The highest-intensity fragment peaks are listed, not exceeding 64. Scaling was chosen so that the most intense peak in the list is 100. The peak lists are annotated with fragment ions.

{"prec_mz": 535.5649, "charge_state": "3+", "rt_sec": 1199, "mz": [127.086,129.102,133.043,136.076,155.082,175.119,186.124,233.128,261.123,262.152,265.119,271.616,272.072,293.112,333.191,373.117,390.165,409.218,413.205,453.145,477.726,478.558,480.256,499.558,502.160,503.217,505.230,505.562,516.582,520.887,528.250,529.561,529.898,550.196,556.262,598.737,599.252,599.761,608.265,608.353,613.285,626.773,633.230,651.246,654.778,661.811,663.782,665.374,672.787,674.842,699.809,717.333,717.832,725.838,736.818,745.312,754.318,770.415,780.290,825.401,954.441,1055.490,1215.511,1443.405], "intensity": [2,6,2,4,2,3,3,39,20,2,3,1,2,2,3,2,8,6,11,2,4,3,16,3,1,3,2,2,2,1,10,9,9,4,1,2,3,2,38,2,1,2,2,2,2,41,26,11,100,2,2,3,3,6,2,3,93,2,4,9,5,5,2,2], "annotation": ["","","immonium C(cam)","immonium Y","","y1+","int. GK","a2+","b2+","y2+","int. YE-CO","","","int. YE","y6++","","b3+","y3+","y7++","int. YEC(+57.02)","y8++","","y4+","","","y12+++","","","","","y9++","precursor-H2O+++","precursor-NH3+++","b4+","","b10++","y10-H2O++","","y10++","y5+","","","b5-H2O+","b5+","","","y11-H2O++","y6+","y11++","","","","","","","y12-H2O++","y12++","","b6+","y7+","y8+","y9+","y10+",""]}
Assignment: PYEC(+57.02)TEC(+57.02)GKAFSR (very strong, 99%)
Modified residues: carbamidomethylation on C4 and carbamidomethylation on C7; Monoisotopic mass: 1603.6759 Da; Matched intensity: 83%; Bonds covered: 12 of 12; Precursor neutral mass: 1603.673 Da; Residues the ladder does not order: none

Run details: Recorded for this sample: run type: standard. Fragmentation type: HCD. The sample consists of synthetic peptides.